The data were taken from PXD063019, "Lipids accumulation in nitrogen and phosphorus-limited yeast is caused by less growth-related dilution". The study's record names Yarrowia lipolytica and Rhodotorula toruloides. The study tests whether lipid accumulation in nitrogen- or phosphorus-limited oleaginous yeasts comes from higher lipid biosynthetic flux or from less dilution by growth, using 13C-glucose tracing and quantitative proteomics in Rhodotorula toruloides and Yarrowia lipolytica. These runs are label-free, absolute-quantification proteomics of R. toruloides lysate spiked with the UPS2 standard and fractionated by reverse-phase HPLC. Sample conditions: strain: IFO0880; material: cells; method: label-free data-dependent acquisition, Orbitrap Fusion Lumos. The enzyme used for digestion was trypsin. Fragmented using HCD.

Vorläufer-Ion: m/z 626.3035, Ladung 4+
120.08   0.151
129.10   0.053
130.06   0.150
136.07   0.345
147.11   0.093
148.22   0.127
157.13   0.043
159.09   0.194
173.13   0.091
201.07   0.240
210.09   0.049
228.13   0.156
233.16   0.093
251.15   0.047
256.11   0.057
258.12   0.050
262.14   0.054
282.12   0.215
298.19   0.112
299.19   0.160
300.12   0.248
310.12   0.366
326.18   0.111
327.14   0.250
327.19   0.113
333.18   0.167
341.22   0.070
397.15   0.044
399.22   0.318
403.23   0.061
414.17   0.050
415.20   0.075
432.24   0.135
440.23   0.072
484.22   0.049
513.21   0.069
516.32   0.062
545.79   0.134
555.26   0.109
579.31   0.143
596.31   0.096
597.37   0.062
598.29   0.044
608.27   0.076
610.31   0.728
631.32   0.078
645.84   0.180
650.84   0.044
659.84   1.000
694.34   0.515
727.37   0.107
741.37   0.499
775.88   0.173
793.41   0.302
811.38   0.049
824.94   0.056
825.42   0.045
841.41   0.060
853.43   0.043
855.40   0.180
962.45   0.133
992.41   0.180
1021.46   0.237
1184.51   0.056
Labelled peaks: 147.11 (y_1 +K), 262.14 (y_2 +D), 333.18 (y_3 +A), 432.24 (y_4 +V), 579.31 (y_5 +F), 694.34 (y_6 +D), 793.41 (y_7 +V), 1021.46 (y_8 +C[Nethylmaleimide]), 597.37 (b_5), 299.19 (b_5++), 545.79 (b_10++), 610.31 (b_11++ +E), 659.84 (b_12++ +V), 440.23 (b_12+++), 741.37 (b_13++ +Y), 855.40 (b_14++ +C[Nethylmaleimide]), 962.45 (b_16++ +VD), 129.10 (y_1-H2O), 650.84 (b_12-H2O++), 282.12 (int(GHS)), 397.15 (int(GHSD)), 120.08 (Imm-F), 136.07 (Imm-Y)
Candidates:
#1 IRVDLPGHSDEVYC[Nethylmaleimide]VDFVADK - 99%
Modified residues: N-ethylmaleimide on C14; Precursor mass error: -1.9 ppm; Explained intensity: 54%